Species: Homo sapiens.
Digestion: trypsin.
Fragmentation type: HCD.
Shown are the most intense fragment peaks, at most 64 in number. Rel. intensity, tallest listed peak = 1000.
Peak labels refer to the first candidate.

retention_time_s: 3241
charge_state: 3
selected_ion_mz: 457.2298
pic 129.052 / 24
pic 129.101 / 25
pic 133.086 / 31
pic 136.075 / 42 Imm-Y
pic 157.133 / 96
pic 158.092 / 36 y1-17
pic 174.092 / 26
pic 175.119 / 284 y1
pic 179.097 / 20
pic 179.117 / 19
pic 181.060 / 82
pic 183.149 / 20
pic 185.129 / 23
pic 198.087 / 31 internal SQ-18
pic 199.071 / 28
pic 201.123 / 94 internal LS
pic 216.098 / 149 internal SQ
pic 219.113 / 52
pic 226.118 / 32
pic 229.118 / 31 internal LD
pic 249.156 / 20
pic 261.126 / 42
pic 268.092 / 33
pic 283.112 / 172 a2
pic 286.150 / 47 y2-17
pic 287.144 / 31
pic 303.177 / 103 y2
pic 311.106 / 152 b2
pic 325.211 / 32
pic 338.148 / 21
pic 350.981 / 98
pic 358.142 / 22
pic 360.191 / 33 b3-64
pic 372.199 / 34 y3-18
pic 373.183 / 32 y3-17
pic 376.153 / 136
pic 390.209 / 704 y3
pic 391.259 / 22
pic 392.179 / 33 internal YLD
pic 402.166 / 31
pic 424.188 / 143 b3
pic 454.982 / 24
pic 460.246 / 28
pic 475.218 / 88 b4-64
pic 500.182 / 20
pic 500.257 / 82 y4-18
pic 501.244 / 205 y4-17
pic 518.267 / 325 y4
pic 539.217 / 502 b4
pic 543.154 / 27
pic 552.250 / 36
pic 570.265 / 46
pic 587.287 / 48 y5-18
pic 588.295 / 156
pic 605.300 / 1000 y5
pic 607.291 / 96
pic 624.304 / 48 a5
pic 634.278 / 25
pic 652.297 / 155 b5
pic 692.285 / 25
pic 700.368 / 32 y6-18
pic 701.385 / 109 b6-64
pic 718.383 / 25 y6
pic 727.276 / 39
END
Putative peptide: M[Oxidation]YLDLLSQSQR - very strong
Modified residues: oxidation on M1
Elemental formula: C58H96N16O20S
Theoretical neutral mass: 1368.6708 Da
Organism: Homo sapiens
Measured neutral mass: 1368.668 Da
Stretches of unproven order: M1-Y2